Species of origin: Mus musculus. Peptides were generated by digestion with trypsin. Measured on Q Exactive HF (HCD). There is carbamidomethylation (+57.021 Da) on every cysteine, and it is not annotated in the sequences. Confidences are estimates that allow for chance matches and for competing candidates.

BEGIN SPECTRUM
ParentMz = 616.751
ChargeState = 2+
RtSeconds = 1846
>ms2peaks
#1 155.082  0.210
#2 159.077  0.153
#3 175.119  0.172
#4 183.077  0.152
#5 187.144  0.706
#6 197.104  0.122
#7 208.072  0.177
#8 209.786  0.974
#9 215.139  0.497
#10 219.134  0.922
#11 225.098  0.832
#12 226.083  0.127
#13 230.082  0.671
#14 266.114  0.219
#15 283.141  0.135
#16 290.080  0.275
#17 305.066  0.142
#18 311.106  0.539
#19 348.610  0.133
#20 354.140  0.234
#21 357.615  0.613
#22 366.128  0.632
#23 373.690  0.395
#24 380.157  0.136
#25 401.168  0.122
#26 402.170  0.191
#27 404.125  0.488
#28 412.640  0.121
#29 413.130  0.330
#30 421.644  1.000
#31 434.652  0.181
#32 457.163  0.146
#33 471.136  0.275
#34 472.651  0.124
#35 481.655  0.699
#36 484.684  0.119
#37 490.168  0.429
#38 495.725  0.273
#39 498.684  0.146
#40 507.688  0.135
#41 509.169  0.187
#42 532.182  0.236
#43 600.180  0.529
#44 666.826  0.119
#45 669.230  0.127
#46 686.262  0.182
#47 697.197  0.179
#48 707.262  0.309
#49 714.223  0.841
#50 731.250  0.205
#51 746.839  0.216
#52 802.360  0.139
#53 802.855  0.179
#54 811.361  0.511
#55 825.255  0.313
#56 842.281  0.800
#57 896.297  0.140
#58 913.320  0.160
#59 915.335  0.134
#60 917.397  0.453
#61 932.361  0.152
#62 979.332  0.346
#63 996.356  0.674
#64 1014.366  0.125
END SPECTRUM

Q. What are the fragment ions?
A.
* 219.13 = y(2) +IS
* 311.11 = b(2) +YM[+15.9949]
* 471.14 = b(3) +C
* 600.18 = b(4) +E
* 714.22 = b(5) +N
* 842.28 = b(6) +Q
* 913.32 = b(7) +A
* 1014.37 = b(8) +T
* 697.20 = b(5)-NH3
* 825.26 = b(6)-NH3
* 896.30 = b(7)-NH3
* 996.36 = b(8)-H2O
* 404.13 = int. CEN
* 532.18 = int. CENQ

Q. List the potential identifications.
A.
1. YM[+15.9949]CENQATIS [secure, 99%]

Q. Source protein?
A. Albumin (Alb, P07724), residues 287 to 296.

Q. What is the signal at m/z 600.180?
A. m/z 600.180 represents b(4), namely the first 4 residues (YMCE), charge 1+.